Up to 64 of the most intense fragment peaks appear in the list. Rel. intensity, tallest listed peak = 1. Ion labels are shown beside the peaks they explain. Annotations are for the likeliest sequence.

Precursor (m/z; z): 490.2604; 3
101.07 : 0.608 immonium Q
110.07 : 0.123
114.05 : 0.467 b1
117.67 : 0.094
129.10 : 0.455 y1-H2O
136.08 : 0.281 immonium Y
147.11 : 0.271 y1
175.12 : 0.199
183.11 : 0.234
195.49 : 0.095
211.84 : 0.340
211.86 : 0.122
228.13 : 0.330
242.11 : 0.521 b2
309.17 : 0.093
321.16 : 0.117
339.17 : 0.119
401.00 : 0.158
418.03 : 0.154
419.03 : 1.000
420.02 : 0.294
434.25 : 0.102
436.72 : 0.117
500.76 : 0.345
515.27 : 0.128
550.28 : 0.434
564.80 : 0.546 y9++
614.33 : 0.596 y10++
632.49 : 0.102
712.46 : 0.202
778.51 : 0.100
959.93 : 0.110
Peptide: (+42.01)-AQVQYYGTGRRK [90%]
Chemical formula: C64H101N21O19
Mass error: +0.8 ppm
Cleavages seen: 4 of 11
Observed mass: 1467.759 Da
Order not shown by the fragments: Q4-R11

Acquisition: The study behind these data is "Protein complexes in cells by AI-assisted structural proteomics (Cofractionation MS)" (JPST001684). Taxon: Bacillus subtilis subsp. subtilis str. 168. The sample: strain: 168. The digesting enzyme was trypsin. Note that the instrument was Q Exactive.